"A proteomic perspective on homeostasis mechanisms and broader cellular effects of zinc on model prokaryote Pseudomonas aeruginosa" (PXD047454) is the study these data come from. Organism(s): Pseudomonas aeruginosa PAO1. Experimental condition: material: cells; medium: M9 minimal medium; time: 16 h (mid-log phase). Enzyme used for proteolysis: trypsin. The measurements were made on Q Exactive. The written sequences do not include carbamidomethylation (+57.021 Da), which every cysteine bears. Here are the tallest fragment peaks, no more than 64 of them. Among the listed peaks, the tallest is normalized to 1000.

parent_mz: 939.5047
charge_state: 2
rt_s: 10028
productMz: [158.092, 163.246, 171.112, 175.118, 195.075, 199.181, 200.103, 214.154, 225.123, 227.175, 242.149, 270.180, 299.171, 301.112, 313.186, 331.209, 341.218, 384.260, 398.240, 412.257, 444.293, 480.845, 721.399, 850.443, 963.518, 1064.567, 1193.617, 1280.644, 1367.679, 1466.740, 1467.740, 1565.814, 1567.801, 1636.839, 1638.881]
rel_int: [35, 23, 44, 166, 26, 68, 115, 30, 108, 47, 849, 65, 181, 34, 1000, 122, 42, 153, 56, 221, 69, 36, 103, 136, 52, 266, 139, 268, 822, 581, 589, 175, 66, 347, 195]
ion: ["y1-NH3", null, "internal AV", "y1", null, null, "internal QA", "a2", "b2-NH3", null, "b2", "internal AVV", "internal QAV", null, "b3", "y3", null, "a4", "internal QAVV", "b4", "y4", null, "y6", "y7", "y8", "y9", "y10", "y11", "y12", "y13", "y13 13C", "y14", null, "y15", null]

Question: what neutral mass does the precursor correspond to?
That works out to 1876.995 Da: (m/z − 1.00728) × 2.

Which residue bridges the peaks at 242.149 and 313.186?
That is a gap of 71.037, so it matches alanine (A) (residue mass 71.037).

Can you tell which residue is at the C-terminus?
R, that is, arginine.

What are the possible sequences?
IQAVVSSETLENYLGVR
Assignment confidence: 0.99

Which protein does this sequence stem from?
endopeptidase La (DT376_15500, A0A367M9A6), residues 109 to 125; the same sequence is also encoded elsewhere (other genes: 1).

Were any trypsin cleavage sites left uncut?
Missed cleavages: none.

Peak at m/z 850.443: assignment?
m/z 850.443 is y7: the last 7 residues (ENYLGVR), charge 1+.

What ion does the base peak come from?
The ion b3 accounts for m/z 313.186: the first 3 residues (IQA), charge 1+.